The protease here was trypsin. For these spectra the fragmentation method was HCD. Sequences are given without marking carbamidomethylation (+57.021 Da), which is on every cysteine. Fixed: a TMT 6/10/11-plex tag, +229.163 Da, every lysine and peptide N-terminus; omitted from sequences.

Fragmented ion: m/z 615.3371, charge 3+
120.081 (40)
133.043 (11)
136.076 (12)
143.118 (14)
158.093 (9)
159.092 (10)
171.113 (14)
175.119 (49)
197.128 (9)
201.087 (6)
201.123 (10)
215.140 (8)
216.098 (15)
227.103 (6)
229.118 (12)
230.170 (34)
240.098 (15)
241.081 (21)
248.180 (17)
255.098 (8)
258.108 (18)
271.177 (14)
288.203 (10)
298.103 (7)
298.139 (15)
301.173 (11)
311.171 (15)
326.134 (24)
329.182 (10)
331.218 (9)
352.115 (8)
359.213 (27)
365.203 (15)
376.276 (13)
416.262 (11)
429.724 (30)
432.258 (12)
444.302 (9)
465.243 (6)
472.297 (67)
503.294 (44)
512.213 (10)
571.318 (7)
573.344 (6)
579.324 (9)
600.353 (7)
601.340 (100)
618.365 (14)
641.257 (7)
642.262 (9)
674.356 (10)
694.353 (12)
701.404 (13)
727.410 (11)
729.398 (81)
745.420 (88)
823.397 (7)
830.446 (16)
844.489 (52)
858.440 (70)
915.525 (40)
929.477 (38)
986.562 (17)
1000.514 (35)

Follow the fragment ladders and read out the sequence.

In neutral form, the 3+ precursor at m/z 615.3371 has a mass of 1842.989 Da.

From the C-terminus, the y series, with water plus one proton (19.018) as its origin:
y1 175.119: +156.101 = R
y2 288.203: +113.084 = L/I
y3 416.262: +128.059 = Q
y4 503.294: +87.032 = S
y6 745.420: +242.126 = tentatively E + L/I, order unknown
y7 844.489: +99.069 = V
y8 915.525: +71.036 = A
y9 986.562: +71.037 = A
Last y ion to MH+: 857.43 = a gap, left open

Series: b; read from: N-terminus; start: a proton (1.007):
b1 359.213: +358.206 = E with the terminal +229.16
b2 472.297: +113.084 = L/I
b3 601.340: +129.043 = E
b4 729.398: +128.058 = Q
b5 858.440: +129.042 = E
b6 929.477: +71.037 = A
b7 1000.514: +71.037 = A

That gives ELEQEAAV<gap 242.126>SQLR; these steps do not settle the rest. Mass does not tell L from I, so L stands for either.

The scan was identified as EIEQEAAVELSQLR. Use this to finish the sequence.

242.126 Da is EL, whose residues add up to 242.127.
Calculated mass 1842.989 Da; observed 1842.989 Da.

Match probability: 0.99
Explained peaks: y1 (175.119), y2 (288.203), y3 (416.262), y4 (503.294), y6 (745.420), y7 (844.489), y8 (915.525), y9 (986.562), b1 (359.213), b2 (472.297), b3 (601.340), b4 (729.398), b5 (858.440), b6 (929.477), b7 (1000.514), y1-NH3 (158.093), y2-NH3 (271.177), y6-H2O (727.410), a1 (331.218), a2 (444.302), a3 (573.344), a4 (701.404), a5 (830.446), AV-CO internal (143.118), AV internal (171.113), EA internal (201.087), LS internal (201.123), SQ internal (216.098), VE internal (229.118), EQ-H2O internal (240.098), EQ internal (258.108), LSQ-H2O internal (311.171), LSQ internal (329.182), whole tag (230.170)